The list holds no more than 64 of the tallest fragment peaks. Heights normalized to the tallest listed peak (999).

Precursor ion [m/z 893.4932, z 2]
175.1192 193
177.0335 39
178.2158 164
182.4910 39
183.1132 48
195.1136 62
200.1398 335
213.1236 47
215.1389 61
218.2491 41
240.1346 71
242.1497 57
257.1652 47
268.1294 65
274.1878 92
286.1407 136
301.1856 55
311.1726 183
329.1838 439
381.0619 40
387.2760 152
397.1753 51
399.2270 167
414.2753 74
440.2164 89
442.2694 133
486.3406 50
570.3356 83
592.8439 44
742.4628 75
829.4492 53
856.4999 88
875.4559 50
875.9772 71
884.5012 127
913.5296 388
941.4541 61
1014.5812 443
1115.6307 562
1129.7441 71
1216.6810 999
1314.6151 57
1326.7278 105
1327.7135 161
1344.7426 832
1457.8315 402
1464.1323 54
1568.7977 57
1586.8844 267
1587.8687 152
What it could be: {"AKEIQTTTGNQQVLVR": "99%"}
Modifications: none
Calculated monoisotopic mass: 1784.9745 Da
Precursor mass error: -1.5 ppm
Matched intensity: 79%
Backbone bonds with an ion: 13 of 15
Protein: Retinol dehydrogenase 11 (RDH11, Q8TC12)
Residues: 82-97
Measured neutral mass: 1784.972 Da
Peptide ends: one end was not made by the enzyme
Residues whose order the peaks leave open: A1-K2
Ions assigned:
175.1192 193 y(1)+
177.0335 39 ?
178.2158 164 ?
182.4910 39 ?
183.1132 48 b(2)-NH3+
195.1136 62 ?
200.1398 335 b(2)+
213.1236 47 ?
215.1389 61 ?
218.2491 41 ?
240.1346 71 ?
242.1497 57 IQ internal
257.1652 47 y(2)-NH3+
268.1294 65 ?
274.1878 92 y(2)+
286.1407 136 ?
301.1856 55 a(3)+
311.1726 183 b(3)-H2O+
329.1838 439 b(3)+
381.0619 40 ?
387.2760 152 y(3)+
397.1753 51 ?
399.2270 167 ?
414.2753 74 a(4)+
440.2164 89 ?
442.2694 133 b(4)+
486.3406 50 y(4)+
570.3356 83 b(5)+
592.8439 44 ?
742.4628 75 y(6)+
829.4492 53 ?
856.4999 88 y(7)+
875.4559 50 ?
875.9772 71 ?
884.5012 127 prec-H2O++
913.5296 388 y(8)+
941.4541 61 ?
1014.5812 443 y(9)+
1115.6307 562 y(10)+
1129.7441 71 ?
1216.6810 999 y(11)+
1314.6151 57 ?
1326.7278 105 y(12)-H2O+
1327.7135 161 y(12)-NH3+
1344.7426 832 y(12)+
1457.8315 402 y(13)+
1464.1323 54 ?
1568.7977 57 ?
1586.8844 267 y(14)+
1587.8687 152 ?

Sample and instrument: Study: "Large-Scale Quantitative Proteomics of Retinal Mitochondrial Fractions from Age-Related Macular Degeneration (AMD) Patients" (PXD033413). Sample organism: Homo sapiens. The sample: material: retinal pigment epithelium, organelle-enriched fraction; clinical group: early AMD (Minnesota Grading System stage 2). Protease for the digest: trypsin. For these measurements the instrument was Orbitrap Fusion Lumos.